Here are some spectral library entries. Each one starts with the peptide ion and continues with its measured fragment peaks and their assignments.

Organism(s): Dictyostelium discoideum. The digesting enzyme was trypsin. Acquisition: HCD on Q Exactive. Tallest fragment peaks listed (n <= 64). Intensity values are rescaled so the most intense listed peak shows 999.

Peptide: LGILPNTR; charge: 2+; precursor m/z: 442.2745
70.066 64 imm P
72.082 19
84.082 18
86.097 999 imm L/I
120.081 240
123.546 17
129.103 30
130.087 18
143.119 27 a2
147.113 22
165.103 31
171.114 78 b2
175.119 19 y1
199.181 19
212.104 21 int PN
239.177 22
244.136 21 y4²⁺
284.198 93 b3
294.185 21
470.235 27 y4-NH3
487.263 324 y4
600.349 114 y5
609.322 20
770.455 83 y7
Confidence in the match: 99%